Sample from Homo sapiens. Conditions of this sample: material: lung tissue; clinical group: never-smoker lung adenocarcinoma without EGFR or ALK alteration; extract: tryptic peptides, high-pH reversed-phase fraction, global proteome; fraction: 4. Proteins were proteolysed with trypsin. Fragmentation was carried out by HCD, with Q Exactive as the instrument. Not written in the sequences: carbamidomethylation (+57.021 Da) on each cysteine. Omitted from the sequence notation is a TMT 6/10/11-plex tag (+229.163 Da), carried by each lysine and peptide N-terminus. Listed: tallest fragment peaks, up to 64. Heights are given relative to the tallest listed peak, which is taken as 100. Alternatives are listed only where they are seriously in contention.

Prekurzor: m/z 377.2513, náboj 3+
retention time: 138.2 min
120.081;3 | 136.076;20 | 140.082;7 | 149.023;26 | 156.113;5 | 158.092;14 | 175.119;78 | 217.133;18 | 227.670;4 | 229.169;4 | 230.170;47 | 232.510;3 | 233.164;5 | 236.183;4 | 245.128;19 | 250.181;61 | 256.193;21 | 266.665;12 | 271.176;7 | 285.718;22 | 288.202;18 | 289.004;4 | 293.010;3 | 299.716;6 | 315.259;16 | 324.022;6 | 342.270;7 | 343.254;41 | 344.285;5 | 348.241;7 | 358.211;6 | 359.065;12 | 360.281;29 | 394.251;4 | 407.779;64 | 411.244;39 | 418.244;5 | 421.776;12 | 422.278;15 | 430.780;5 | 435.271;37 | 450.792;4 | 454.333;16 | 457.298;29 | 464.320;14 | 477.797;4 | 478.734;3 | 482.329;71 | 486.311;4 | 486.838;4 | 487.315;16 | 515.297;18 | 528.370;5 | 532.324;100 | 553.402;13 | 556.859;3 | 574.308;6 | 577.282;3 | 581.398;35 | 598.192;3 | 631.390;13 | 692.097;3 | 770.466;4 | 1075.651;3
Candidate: IRVPFLR (low, 50%) or LRVPFIR (low, 50%)
Measured neutral mass: 1128.732 Da
Matched peaks for the first candidate: 175.12 is y1, 288.20 is y2, 435.27 is y3, 532.32 is y4, 266.67 is y4++, 631.39 is y5, 394.25 is y6++, 343.25 is b1, 250.18 is b2++, 299.72 is b3++, 348.24 is b4++, 421.78 is b5++, 158.09 is y1-NH3, 271.18 is y2-NH3, 418.24 is y3-NH3, 515.30 is y4-NH3, 770.47 is y6-NH3, 482.33 is b2-NH3, 581.40 is b3-NH3, 315.26 is a1, 217.13 is internal-PF-CO, 245.13 is internal-PF, 358.21 is internal-PFL, 120.08 is imm. F, 230.17 is whole tag